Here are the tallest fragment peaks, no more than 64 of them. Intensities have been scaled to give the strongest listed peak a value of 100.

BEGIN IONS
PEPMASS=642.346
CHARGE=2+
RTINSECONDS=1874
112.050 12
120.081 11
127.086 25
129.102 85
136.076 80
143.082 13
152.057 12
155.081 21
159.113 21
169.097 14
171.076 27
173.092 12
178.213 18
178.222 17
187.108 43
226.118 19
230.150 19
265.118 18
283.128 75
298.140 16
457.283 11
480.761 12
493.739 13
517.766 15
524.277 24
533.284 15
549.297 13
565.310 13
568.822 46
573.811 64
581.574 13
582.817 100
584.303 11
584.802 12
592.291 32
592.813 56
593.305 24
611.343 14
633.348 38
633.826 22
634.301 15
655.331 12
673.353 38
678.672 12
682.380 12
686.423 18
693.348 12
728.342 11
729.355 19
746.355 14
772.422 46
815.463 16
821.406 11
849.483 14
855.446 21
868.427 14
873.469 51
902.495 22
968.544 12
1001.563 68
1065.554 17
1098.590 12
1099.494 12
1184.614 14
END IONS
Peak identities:
283.128 y2+
611.343 y5+
682.380 y6+
968.544 y9+
549.297 y10++
1184.614 y11+
592.813 y11++
187.108 b2+
673.353 b7+
772.422 b8+
873.469 b9+
1001.563 b10+
582.817 b11++
265.118 y2-H2O+
169.097 b2-H2O+
298.140 b3-H2O+
584.303 b6-H2O+
573.811 b11-H2O++
159.113 a2+
633.348 p-H2O++
633.826 p-NH3++
230.150 internal-TK
136.076 immonium Y
Leading candidate: VSEGTKAVTKYT
Confidence: near certain
Molecular formula: C56H94N14O20
Intensity explained: 53%
Bond coverage: 9 of 11
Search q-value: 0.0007
Order not fixed by the main ion series: G4-K6

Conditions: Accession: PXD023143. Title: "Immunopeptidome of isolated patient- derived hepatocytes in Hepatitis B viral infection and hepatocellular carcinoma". The analysed material came from Homo sapiens. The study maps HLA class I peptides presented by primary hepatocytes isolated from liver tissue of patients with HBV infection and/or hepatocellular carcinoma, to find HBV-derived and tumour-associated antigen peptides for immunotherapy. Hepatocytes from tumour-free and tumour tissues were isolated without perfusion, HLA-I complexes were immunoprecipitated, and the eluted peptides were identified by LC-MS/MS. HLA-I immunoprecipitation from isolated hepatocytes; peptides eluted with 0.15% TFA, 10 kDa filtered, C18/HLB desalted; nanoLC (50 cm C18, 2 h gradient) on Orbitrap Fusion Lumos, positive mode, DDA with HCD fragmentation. Peptides analyzed as is, no protease digest. MS2 spectra: HCD, acquired on Orbitrap Fusion Lumos.